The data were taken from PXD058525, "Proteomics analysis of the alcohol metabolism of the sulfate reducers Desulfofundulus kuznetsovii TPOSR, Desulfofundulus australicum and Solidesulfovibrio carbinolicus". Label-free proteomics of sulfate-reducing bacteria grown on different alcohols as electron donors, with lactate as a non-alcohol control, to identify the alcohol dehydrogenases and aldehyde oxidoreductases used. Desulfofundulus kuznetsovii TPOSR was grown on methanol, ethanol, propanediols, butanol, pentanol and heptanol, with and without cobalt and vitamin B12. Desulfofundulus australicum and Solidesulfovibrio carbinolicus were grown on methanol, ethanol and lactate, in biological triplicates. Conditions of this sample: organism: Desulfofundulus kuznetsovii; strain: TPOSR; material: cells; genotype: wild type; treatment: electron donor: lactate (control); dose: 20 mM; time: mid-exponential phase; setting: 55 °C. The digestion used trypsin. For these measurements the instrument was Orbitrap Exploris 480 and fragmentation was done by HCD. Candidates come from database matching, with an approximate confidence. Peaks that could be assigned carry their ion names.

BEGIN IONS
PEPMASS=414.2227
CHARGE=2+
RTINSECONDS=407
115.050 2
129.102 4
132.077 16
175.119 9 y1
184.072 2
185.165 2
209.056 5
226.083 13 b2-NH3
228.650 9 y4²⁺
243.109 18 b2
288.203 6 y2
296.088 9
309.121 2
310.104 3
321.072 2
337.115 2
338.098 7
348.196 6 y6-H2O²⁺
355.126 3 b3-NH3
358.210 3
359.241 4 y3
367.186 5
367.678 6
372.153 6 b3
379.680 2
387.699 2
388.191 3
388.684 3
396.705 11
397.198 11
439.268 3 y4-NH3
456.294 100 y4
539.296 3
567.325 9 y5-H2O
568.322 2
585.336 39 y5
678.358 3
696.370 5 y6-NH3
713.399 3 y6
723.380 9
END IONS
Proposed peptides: {"NQEPALR": "99%"}
Mods: none
Theoretical neutral mass: 826.4297 Da
Intensity explained: 66%
Cleavages seen: 6 of 6
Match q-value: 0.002
Order not fixed by the main ion series: none